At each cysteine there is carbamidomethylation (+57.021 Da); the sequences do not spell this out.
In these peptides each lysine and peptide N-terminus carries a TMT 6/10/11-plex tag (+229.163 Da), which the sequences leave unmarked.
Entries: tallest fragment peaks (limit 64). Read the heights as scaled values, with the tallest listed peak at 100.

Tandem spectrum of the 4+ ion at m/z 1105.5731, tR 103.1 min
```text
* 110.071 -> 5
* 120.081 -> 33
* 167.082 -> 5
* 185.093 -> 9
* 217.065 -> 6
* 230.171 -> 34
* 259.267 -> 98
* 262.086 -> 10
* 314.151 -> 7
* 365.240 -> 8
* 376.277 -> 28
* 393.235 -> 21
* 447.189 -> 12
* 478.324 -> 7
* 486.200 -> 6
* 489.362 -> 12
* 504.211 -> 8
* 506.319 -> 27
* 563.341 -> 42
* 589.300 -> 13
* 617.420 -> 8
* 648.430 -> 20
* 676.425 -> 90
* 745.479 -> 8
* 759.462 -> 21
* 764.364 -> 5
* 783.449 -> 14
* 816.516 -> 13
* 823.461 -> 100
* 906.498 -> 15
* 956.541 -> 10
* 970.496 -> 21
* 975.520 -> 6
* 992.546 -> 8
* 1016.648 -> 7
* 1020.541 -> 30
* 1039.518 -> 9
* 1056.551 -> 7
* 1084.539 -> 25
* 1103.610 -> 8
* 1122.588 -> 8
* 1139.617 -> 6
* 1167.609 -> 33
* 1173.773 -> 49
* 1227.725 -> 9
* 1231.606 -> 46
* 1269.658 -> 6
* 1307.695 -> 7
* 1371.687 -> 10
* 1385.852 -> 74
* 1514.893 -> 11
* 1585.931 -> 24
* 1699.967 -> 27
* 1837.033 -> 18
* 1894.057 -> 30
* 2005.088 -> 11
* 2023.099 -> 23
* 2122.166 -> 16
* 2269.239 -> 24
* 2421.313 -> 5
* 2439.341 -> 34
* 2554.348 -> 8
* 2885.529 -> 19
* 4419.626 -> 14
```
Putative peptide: YIGIM[Oxidation]M[Oxidation]NFFGVPSFDGIFVEGHNAEPDKAQQIK, 0.99
Modified residues: oxidation on M5 and oxidation on M6; Precursor mass error: -1.2 ppm; Intensity explained: 80%; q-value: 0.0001; Protein match: FMN-dependent NADH:quinone oxidoreductase 2 (azoR2, O32224); Location: 165-197; Protein's organism: Bacillus subtilis; Order not fixed by the main ion series: F9-V11, P12-D15, G16-I17, P26-D27
Ions assigned:
- immonium H, 110.071
- immonium F, 120.081
- int PS-18, 167.082
- int PS, 185.093
- tag ion, 230.171
- int M[Oxidation]N, 262.086
- a1, 365.240
- y1, 376.277
- b1, 393.235
- int PSFD, 447.189
- a2, 478.324
- y2, 489.362
- int PSFDG, 504.211
- b2, 506.319
- b3, 563.341
- y3, 617.420
- a4, 648.430
- b4, 676.425
- y4, 745.479
- b5-64, 759.462
- y5, 816.516
- b5, 823.461
- b6-64, 906.498
- b6, 970.496
- b7-64, 1020.541
- a7, 1056.551
- b7, 1084.539
- b8-64, 1167.609
- y6, 1173.773
- b8, 1231.606
- y8, 1385.852
- y9, 1514.893
- y10, 1585.931
- y11, 1699.967
- y12, 1837.033
- y13, 1894.057
- y14-18, 2005.088
- y14, 2023.099
- y15, 2122.166
- y16, 2269.239
- y18, 2439.341
- y22, 2885.529

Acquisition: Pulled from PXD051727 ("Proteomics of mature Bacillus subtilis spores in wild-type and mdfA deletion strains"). Derived from Bacillus subtilis PY79. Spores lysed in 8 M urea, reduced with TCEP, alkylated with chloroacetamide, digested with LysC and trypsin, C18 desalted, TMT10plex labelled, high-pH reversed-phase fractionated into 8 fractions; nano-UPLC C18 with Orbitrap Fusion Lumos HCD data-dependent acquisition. Recorded for this sample: strain: PY79; material: mature spores; extract: high pH reversed-phase peptide fraction; fraction: 6. The enzyme used for digestion was trypsin.